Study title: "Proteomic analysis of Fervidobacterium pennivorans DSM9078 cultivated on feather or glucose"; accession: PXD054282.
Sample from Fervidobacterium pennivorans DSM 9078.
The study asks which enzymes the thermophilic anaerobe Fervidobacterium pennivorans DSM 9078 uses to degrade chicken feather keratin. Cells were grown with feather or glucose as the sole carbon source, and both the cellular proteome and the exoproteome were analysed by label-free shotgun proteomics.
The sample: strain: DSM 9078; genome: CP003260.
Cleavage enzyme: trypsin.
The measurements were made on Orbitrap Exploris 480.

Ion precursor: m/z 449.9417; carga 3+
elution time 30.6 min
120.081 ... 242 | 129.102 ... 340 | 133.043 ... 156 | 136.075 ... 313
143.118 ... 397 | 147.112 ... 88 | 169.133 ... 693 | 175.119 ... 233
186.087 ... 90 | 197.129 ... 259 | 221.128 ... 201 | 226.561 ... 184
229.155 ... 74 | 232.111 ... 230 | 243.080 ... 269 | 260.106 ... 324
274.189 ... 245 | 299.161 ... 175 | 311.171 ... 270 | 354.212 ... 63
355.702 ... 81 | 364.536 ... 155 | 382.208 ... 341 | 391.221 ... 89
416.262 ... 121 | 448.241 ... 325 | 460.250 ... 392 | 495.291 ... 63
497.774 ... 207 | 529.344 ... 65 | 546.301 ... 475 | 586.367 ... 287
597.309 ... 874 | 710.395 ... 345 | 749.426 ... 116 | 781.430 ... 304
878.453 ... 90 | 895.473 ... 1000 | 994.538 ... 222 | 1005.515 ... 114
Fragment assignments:
| m/z | ion |
|---|---|
| 175.119 | y1 +R |
| 416.262 | y3 +QL |
| 529.344 | y4 +L |
| 586.367 | y5 +G |
| 749.426 | y6 +Y |
| 129.102 | b2++ +KK |
| 136.075 | imm Y |
Match: KKLTQYGLQLR (90%)
PTMs: none | Monoisotopic mass: 1346.8034 Da | Error: -0.1 ppm | Bonds covered: 6 of 10 | Organism: Fervidobacterium pennivorans | Neutral mass: 1346.803 Da
Likely also present: VC(+57.02)PVNAIHGEVR/3 at m/z 450.90, with b2 260.106, y2 274.189, y4 460.250, y5 597.309, y6 710.395, y7 781.430, y8 895.473, y9 994.538